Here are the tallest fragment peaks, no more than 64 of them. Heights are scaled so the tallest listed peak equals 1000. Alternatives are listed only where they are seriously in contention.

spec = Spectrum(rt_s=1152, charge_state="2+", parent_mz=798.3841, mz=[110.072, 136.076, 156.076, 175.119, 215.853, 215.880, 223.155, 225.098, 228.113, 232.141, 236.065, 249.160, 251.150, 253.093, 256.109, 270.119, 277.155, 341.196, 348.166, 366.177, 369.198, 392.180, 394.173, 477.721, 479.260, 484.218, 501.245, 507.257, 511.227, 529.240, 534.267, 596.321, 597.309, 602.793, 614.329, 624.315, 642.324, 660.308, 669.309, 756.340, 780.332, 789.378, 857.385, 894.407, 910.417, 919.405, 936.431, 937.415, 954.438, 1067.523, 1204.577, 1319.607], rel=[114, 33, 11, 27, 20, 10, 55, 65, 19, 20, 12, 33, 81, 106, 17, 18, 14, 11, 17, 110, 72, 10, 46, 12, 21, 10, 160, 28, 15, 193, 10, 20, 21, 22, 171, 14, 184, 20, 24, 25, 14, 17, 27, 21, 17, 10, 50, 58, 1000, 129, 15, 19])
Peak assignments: 175.119 -> y1 +R, 232.141 -> y2 +G, 369.198 -> y3 +H, 669.309 -> y6 +GNE, 756.340 -> y7 +S, 857.385 -> y8 +T, 954.438 -> y9 +P, 477.721 -> y9++, 1067.523 -> y10 +L, 534.267 -> y10++, 1204.577 -> y11 +H, 602.793 -> y11++, 1319.607 -> y12 +D, 660.308 -> y12++, 277.155 -> b2 +YL, 392.180 -> b3 +D, 529.240 -> b4 +H, 642.324 -> b5 +L, 936.431 -> y9-H2O, 937.415 -> y9-NH3, 511.227 -> b4-H2O, 624.315 -> b5-H2O, 249.160 -> a2, 501.245 -> a4, 614.329 -> a5, 789.378 -> precursor-H2O++, 223.155 -> HL-CO internal, 225.098 -> DH-CO internal, 251.150 -> HL internal, 253.093 -> DH internal, 366.177 -> LDH internal, 479.260 -> LDHL internal, 110.072 -> imm H, 136.076 -> imm Y
Peptide call: YLDHLPTSGNEHGR
Assignment confidence: very high
Modified residues: none | Elemental formula: C68H102N22O23 | Theoretical neutral mass: 1594.7488 Da | Intensity explained: 90% | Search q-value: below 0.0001 | Source protein: fumarate hydratase (EmuJ_000256500, A0A087W2H9) | Taxon: Echinococcus multilocularis | Neutral mass: 1594.754 Da

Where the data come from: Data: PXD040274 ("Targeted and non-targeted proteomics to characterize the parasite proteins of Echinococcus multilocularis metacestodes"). The sample material stems from Echinococcus multilocularis. Digestion protease: trypsin. MS2 fragmentation method: HCD.